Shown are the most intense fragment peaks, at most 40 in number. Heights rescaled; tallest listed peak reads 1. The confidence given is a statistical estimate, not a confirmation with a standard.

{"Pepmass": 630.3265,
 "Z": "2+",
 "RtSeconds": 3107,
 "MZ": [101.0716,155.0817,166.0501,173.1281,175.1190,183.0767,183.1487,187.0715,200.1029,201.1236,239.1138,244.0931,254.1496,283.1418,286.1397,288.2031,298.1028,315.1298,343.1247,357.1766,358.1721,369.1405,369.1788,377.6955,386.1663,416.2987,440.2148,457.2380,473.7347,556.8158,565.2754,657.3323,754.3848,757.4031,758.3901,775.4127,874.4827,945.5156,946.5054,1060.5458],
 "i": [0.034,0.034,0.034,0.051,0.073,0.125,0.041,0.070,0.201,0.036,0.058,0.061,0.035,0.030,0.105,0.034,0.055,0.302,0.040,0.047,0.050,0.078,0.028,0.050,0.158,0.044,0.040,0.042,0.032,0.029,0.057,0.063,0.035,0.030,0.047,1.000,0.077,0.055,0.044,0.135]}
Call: AQDAVPIGTMTR
Probability: 0.99
Modified residues: none
Elemental formula: C52H90N16O18S
Monoisotopic mass: 1258.6340 Da
Precursor mass error: +3.6 ppm
Backbone bonds with an ion: 6 of 11
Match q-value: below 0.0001
Protein: Uncharacterized protein (CHLRE_03g200950v5, A8IXN7)
Protein positions: 86-97
Protein's organism: Chlamydomonas reinhardtii
Observed mass: 1258.638 Da
Residues whose order the peaks leave open: A1-Q2, P6-I7, G8-T11
Marked peaks: 101.07 = immonium Q, 175.12 = y1, 183.08 = b2-NH3, 187.07 = internal-DA, 200.10 = b2, 244.09 = internal-QD, 286.14 = internal-DAV, 298.10 = b3-NH3, 315.13 = b3, 358.17 = a4, 369.14 = b4-NH3, 386.17 = b4, 565.28 = y5, 757.40 = y7-H2O, 758.39 = y7-NH3, 775.41 = y7, 874.48 = y8, 945.52 = y9, 1060.55 = y10

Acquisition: Derived from Chlamydomonas reinhardtii. Sample conditions: strain: 21gr (CC-1690, mt+); genotype: wild type; material: cilia. Peptides were produced with trypsin as the protease. MS/MS on Q Exactive HF, fragmentation by HCD.